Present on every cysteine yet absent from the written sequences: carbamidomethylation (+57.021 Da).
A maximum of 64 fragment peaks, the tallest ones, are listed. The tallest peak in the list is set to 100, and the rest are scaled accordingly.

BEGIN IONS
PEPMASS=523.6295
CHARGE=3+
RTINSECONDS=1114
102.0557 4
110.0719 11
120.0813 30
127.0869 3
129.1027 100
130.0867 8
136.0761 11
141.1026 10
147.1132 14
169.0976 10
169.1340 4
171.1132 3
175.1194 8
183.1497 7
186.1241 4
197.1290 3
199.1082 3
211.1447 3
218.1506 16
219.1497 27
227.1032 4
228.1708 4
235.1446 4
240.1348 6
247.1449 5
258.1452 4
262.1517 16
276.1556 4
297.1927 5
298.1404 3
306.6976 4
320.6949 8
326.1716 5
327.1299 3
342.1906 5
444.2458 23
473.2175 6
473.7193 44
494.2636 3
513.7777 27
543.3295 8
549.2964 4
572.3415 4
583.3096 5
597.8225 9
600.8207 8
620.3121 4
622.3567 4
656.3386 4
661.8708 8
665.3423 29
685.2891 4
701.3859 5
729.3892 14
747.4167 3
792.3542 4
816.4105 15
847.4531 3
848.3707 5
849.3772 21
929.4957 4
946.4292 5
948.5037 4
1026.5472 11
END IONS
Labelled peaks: 102.0557 [imm E], 120.0813 [imm F], 129.1027 [y1-H2O], 130.0867 [y1-NH3], 147.1132 [y1], 218.1506 [y2], 219.1497 [a2], 247.1449 [b2], 297.1927 [int KPA], 298.1404 [int PEA], 320.6949 [b6^2+], 326.1716 [int PID], 342.1906 [y6-H2O^2+], 444.2458 [y4], 494.2636 [int PAPID], 513.7777 [y9^2+], 543.3295 [b5], 549.2964 [y10^2+], 572.3415 [y5], 583.3096 [int PIDEK], 597.8225 [y11^2+], 661.8708 [y12^2+], 701.3859 [y6], 816.4105 [y7], 929.4957 [y8], 1026.5472 [y9]
Call: FVKPAPIDEKPEAK
Est. probability: 99%
PTMs: none; Monoisotopic mass: 1567.8610 Da; Precursor error: +3.6 ppm; Explained intensity: 55%; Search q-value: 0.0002; Protein match: serine--tRNA ligase (LOC116300296, A0A6P8IA72); Residues: 466-479

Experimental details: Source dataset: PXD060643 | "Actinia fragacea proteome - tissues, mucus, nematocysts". The specimen is from Actinia fragacea. Proteins were digested with trypsin. The fragmentation method was HCD, and the measurements were made on Q Exactive HF.